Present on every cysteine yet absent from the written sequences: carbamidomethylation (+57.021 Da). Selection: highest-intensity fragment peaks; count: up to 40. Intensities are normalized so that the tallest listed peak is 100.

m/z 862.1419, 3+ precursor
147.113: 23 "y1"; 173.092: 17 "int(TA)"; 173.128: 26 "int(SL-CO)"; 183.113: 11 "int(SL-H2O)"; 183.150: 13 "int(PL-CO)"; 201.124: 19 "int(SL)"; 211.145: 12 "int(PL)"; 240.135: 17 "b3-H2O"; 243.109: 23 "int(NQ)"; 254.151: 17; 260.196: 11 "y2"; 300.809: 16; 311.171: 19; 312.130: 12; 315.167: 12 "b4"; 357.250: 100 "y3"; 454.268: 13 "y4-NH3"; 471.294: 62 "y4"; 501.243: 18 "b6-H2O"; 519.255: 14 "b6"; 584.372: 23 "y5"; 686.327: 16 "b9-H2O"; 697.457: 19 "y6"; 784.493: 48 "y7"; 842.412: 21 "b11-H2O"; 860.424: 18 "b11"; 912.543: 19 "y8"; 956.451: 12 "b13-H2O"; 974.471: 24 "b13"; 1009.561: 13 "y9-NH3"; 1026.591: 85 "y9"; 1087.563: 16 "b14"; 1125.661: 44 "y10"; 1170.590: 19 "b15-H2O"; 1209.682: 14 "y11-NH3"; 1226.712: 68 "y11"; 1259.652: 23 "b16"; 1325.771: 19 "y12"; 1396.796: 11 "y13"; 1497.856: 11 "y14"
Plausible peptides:
1. GSLGGFGGAGVGGITAVTVNQSLLNPLK (secure)
Monoisotopic mass: 2583.4021 Da; Precursor mass error: +0.7 ppm; Cleavages seen: 18 of 27; Source protein: Keratin, type II cytoskeletal 8 (Krt8, Q10758); Species: Rattus norvegicus; Neutral mass: 2583.404 Da

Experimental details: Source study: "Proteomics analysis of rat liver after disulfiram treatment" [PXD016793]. Sampled organism(s): Rattus norvegicus. Digestion of the proteins employed trypsin. The fragmentation method was HCD, and the measurements were made on Q Exactive.